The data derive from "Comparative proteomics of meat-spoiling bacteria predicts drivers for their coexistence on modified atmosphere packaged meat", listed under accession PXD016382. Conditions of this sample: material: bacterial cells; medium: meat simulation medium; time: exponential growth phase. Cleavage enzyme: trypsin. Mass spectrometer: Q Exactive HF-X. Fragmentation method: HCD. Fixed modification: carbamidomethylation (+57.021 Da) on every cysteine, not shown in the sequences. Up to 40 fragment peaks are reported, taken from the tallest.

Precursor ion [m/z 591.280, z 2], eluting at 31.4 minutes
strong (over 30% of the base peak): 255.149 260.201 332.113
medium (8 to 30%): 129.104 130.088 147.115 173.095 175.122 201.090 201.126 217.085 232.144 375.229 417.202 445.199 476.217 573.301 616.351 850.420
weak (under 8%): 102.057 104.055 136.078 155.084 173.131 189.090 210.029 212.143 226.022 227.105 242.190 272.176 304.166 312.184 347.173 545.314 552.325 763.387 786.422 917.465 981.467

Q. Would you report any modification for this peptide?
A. Yes, it carries oxidation on M5.

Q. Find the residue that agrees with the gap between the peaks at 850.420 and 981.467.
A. A residue mass of 131.040, that of methionine (M), matches the observed gap of 131.047.

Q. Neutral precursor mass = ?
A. The value is 1180.545 Da, the product of (m/z − 1.00728) and 2.

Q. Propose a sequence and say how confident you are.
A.
  AEMSM(ox)AQLER | 90%

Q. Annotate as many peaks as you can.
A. E immonium 102.057; M immonium 104.055; a2 173.095; y1 175.122; b2 201.090; y2 304.166; y7-NH3 2+ 417.202; y4 545.314; y5 616.351; y6 763.387; y7-CH4SO 786.422; y7 850.420; y8-CH4SO 917.465; y8 981.467